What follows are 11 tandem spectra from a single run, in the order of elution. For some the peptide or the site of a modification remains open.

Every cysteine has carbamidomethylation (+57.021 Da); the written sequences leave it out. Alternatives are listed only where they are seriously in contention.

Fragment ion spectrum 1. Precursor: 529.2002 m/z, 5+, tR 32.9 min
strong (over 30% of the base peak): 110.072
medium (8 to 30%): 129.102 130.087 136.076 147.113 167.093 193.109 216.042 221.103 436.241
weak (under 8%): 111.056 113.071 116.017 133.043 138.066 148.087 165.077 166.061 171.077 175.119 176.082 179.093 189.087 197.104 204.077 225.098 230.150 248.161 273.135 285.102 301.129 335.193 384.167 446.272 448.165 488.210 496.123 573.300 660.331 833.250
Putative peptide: M(ox)HYSSHY(ph)DTRDDCAM(ox)SHTSTK
Assignment confidence: 0.45
Other possibilities: M(ox)HYSS(ph)HYDTRDDCAM(ox)SHTSTK - 0.15; M(ox)HYS(ph)SHYDTRDDCAM(ox)SHTSTK - 0.15; M(ox)HYSSHYDT(ph)RDDCAM(ox)SHTSTK - 0.10; something unlisted - 0.15
Taxon: Mus musculus
Matched peaks, assuming the first: immonium H (110.072); y1-18 (129.102); b2-64 (221.103); y1-17 (130.087); immonium Y (136.076); y1 (147.113); immonium Y(ph) (216.042); y4 (436.241); b2 (285.102); y2 (248.161); int(SH-28) (197.104); y3 (335.193); int(SH) (225.098); int(HY) (301.129); int(TS-18) (171.077); immonium C(cam) (133.043); int(DTRD) (488.210); int(HY-28) (273.135); y6 (660.331); b3 (448.165); int(TS) (189.087); b3-64 (384.167); int(HY(ph)D) (496.123); y2-18 (230.150); y5 (573.300)

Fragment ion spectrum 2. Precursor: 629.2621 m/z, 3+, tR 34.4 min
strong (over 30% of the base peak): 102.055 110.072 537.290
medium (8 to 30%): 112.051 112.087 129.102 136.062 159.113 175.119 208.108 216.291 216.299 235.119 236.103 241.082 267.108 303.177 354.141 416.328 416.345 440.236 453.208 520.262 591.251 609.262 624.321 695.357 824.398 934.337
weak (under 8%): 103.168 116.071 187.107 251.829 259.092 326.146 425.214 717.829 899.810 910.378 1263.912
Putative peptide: VSEHSS(ph)PEEEASPHQR
Assignment confidence: 0.75
Other possibilities: VSEHS(ph)SPEEEASPHQR - 0.25
Taxon: Mus musculus
Matched peaks, assuming the first: immonium H (110.072); immonium E (102.055); y4 (537.290); y1 (175.119); y6 (695.357); y5 (624.321); y3 (440.236); y2 (303.177); b6-98 (609.262); int(PH) (235.119); int(EH) (267.108); b4 (453.208); y7 (824.398); int(SEH) (354.141); a2 (159.113); immonium R-17 (112.087); int(EE-18) (241.082); y4-17 (520.262); int(EE) (259.092); b2 (187.107); a4 (425.214)

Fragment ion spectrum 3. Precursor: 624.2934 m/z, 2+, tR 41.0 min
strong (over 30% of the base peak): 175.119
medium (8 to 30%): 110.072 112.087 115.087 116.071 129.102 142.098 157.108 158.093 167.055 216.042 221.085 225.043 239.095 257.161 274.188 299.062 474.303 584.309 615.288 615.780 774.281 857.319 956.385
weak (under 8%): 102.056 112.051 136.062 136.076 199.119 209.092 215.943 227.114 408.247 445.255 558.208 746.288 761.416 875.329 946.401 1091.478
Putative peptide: RSY(ph)ASETVVR
Assignment confidence: 0.99
PTMs: phosphorylation on Y3
Precursor mass error: +1.2 ppm
Explained intensity: 59%
Bond coverage: 7 of 9
Taxon: Mus musculus
Matched peaks: y1 (175.119); immonium R-17 (112.087); y1-17 (158.093); y2-17 (257.161); b7-18 (857.319); y4 (474.303); b6 (774.281); y1-18 (157.108); immonium Y(ph) (216.042); precursor-17^2 (615.780); y2 (274.188); b8-18 (956.385); precursor-18^2 (615.288); y9 (1091.478); immonium Y (136.076); b7 (875.329); b2-17 (227.114); y7 (761.416); immonium E (102.056); a6 (746.288); b4 (558.208)

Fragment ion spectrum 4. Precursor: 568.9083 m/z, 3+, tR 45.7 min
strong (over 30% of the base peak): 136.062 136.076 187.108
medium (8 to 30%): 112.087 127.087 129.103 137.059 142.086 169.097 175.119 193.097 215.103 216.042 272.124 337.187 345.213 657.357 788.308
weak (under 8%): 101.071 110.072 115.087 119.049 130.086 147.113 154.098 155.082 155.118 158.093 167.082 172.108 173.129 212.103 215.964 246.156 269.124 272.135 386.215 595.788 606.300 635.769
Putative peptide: DVGYPNRDGAY(ph)QNR
Assignment confidence: 0.80
Other possibilities: DVGY(ph)PNRDGAYQNR - 0.05
Taxon: Mus musculus
Matched peaks, assuming the first: a2 (187.108); immonium Y (136.076); y1 (175.119); b2 (215.103); immonium Y(ph) (216.042); y6 (788.308); b3 (272.124); immonium R-17 (112.087); int(PN) (212.103); immonium Q (101.071); y2-17 (272.135); y1-17 (158.093); y10^2 (635.769)

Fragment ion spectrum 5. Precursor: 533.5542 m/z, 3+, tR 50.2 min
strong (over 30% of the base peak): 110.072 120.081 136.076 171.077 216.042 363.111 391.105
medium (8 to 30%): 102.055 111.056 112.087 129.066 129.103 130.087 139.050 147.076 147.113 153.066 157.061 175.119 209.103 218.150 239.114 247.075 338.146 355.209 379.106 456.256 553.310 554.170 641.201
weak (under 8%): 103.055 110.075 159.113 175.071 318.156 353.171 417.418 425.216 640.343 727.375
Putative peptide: FY(ph)YSSGSSSPTHAK
Assignment confidence: 0.95
PTMs: phosphorylation on Y2
Precursor mass error: -2.6 ppm
Explained intensity: 69%
Bond coverage: 10 of 13
Taxon: Mus musculus
Matched peaks: immonium F (120.081); immonium H (110.072); immonium Y(ph) (216.042); b2 (391.105); immonium Y (136.076); a2 (363.111); int(HA) (209.103); b3 (554.170); y5 (553.310); y3 (355.209); y1-18 (129.103); int(SS-18) (157.061); y4 (456.256); y1-17 (130.087); int(SS-28) (147.076); y2 (218.150); y1 (147.113); b4 (641.201); int(TH) (239.114); y6 (640.343); y7 (727.375); int(SS) (175.071)

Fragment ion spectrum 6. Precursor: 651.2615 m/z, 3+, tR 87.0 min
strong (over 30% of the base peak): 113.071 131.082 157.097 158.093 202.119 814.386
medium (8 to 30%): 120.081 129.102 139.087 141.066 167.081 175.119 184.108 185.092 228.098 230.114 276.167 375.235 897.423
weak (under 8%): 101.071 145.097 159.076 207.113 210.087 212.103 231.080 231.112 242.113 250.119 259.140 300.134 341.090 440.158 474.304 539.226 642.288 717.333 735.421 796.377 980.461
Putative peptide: TACTNFMMT(ph)PY(ph)VVTR
Assignment confidence: 0.90
PTMs: phosphorylation on T9 and phosphorylation on Y11
Precursor mass error: +7.5 ppm
Explained intensity: 32%
Bond coverage: 6 of 14
Taxon: Mus musculus
Matched peaks: y6 (814.386); y1-17 (158.093); y1 (175.119); immonium F (120.081); y2 (276.167); y7-98 (897.423); y3 (375.235); y4 (474.304); a2 (145.097); y5 (717.333); int(PY(ph)V) (440.158); y2-17 (259.140); int(PY(ph)VV) (539.226); y6-18 (796.377)

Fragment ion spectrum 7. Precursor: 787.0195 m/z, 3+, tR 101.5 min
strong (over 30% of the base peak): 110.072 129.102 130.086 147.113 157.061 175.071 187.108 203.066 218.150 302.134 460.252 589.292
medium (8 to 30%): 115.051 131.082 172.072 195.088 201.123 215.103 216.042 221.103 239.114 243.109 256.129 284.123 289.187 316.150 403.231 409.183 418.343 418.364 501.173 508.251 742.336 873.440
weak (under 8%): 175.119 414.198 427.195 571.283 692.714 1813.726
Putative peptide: SDVSDISTHTVT(ph)YGNIEGNAAK
Assignment confidence: 0.55
Other possibilities: SDVSDISTHTVTY(ph)GNIEGNAAK - 0.20; SDVSDISTHT(ph)VTYGNIEGNAAK - 0.05; something unlisted - 0.20
Matched peaks, assuming the first: b2 (203.066); immonium H (110.072); a2 (175.071); y1 (147.113); y1-18 (129.102); b3 (302.134); int(VS) (187.108); y1-17 (130.086); y2 (218.150); y5 (460.252); y6 (589.292); y2-17 (201.123); y3 (289.187); int(TH) (239.114); int(GNA) (243.109); b3-18 (284.123); int(GN) (172.072); y9 (873.440); int(DV) (215.103); int(TH-18) (221.103); y4 (403.231); int(VT(ph)YG) (501.173); int(SDI) (316.150); int(GNIE) (414.198); int(STHT) (427.195); y6-18 (571.283)

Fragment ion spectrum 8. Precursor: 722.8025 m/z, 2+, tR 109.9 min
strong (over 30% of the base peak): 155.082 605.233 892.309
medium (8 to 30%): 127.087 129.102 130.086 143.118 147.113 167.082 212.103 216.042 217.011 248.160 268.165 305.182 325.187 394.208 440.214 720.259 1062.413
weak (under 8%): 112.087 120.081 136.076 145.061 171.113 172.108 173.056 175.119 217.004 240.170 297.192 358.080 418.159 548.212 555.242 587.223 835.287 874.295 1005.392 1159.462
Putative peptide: GDIPGLGDDGY(ph)GTK
Assignment confidence: 0.99
PTMs: phosphorylation on Y11
Precursor mass error: -1.0 ppm
Explained intensity: 84%
Bond coverage: 12 of 13
Taxon: Mus musculus
Matched peaks: int(PG) (155.082); y8 (892.309); y5 (605.233); y1-18 (129.102); int(PG-28) (127.087); y3 (305.182); y10 (1062.413); y6 (720.259); y1 (147.113); b5 (440.214); int(IPG) (268.165); immonium Y(ph) (216.042); y1-17 (130.086); int(PGLG) (325.187); y2 (248.160); int(GL-28) (143.118); y8-18 (874.295); y4 (548.212); b2 (173.056); y9 (1005.392); y7 (835.287); int(GL) (171.113); immonium Y (136.076); a2 (145.061); int(GY(ph)G) (358.080); y5-18 (587.223); y11 (1159.462); int(PGLGDD) (555.242)

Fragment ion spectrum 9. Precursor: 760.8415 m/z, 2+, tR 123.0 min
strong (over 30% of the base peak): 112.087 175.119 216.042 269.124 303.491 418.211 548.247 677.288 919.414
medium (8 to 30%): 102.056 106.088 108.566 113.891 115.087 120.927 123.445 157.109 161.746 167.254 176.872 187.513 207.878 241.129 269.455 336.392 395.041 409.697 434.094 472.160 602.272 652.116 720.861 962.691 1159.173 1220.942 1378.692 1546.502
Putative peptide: REFDEIELAY(ph)R
Assignment confidence: 0.90
PTMs: phosphorylation on Y10
Precursor mass error: -1.6 ppm
Explained intensity: 44%
Bond coverage: 4 of 10
Taxon: Mus musculus
Matched peaks: y1 (175.119); b4 (548.247); immonium R-17 (112.087); b5 (677.288); b7 (919.414); immonium Y(ph) (216.042); b2-17 (269.124); y1-18 (157.109); y3-17 (472.160); y4 (602.272); immonium E (102.056)

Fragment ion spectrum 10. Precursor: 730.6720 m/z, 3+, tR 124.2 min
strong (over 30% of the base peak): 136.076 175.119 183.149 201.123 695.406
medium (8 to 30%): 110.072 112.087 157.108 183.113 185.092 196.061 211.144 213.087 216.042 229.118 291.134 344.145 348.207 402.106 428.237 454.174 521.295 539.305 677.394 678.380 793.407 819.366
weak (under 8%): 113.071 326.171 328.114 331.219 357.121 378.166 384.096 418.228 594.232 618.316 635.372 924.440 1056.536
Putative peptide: IDDPIY(ph)GTYYVDHINRR
Assignment confidence: 0.80
Other possibilities: something unlisted - 0.20
Matched peaks: int(PI-28) (183.149); y1 (175.119); immonium Y (136.076); y5 (695.406); a2 (201.123); y5^2 (348.207); int(PI) (211.144); int(PIY(ph)) (454.174); immonium H (110.072); b2 (229.118); int(HINR) (521.295); immonium R-17 (112.087); int(DP-28) (185.092); int(DP) (213.087); b3 (344.145); y3-17 (428.237); immonium Y(ph) (216.042); y5-17 (678.380); int(Y(ph)GT) (402.106); y6-17 (793.407); y1-18 (157.108); int(DDP) (328.114); int(DPI) (326.171); y9^2 (618.316); int(Y(ph)GT-18) (384.096); y2 (331.219); int(YVD) (378.166); int(IY(ph)) (357.121)

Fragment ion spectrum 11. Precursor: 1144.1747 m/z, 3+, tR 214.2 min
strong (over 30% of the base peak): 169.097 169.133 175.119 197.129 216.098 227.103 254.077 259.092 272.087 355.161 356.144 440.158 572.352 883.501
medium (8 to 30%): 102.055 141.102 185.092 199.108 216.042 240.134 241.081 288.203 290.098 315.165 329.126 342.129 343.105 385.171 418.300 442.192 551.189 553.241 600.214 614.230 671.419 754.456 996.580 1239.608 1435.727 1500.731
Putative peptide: DSSLSQVCSPAADPEEEEPVY(ph)IEM(ox)VGNILR
Assignment confidence: 0.45
Other possibilities: DSSLSQVCS(ph)PAADPEEEEPVYIEM(ox)VGNILR - 0.10; something unlisted - 0.45
Matched peaks, assuming the first: y5 (572.352); int(PVY(ph)) (440.158); int(PAAD) (355.161); y1 (175.119); b3-18 (272.087); int(PEE) (356.144); y8-64 (883.501); b4-18 (385.171); y9-64 (996.580); y2 (288.203); y6 (671.419); immonium E (102.055); y7-64 (754.456); y12-64 (1435.727); int(PEEEE) (614.230); int(DPE) (342.129); y10-64 (1239.608); b3 (290.098); immonium Y(ph) (216.042); int(PAA) (240.134); int(SQV) (315.165); int(PVY(ph)I) (553.241)

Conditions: The sample was taken from Mus musculus. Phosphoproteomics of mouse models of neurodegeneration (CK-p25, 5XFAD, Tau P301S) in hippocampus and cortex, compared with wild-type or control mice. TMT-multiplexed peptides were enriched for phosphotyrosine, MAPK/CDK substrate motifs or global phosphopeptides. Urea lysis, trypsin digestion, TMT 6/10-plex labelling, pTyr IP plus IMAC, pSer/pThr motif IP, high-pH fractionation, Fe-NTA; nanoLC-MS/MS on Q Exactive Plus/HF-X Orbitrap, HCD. Proteolysis: trypsin. The technique used to fragment the peptides was HCD.